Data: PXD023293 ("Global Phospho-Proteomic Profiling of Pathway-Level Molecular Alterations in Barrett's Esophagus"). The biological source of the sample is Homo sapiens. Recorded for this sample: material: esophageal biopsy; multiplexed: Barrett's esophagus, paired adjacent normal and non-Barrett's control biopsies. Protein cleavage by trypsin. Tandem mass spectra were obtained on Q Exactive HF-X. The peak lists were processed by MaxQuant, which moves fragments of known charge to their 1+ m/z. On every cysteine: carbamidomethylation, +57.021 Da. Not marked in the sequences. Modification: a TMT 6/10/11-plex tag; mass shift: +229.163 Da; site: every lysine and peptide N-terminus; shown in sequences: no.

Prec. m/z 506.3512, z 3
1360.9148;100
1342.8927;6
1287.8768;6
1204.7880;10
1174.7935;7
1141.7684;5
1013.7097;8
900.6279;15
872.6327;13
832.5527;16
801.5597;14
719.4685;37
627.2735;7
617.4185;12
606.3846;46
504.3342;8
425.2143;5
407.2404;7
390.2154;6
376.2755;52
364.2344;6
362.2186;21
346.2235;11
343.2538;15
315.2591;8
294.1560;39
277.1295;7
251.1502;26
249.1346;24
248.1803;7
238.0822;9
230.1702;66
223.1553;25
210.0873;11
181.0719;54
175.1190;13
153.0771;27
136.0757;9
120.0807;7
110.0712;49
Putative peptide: LKTVLQK
ID confidence: 0.95
Chemical formula: C62[13C]12H132N13[15N]3O16
Explained intensity: 27%
Bond coverage: 5 of 6
Protein: Alanine aminotransferase 2 (GPT2, Q8TD30)
Residues: 504-510
Organism: Homo sapiens
Observed mass: 1516.032 Da
Residues whose order the peaks leave open: K2-T3
Peak identities: 230.1702 intact tag; 315.2591 a1; 343.2538 b1; 376.2755 y1; 504.3342 y2; 617.4185 y3; 801.5597 b3; 872.6327 a4; 900.6279 b4; 1013.7097 b5; 1141.7684 b6; 1174.7935 y6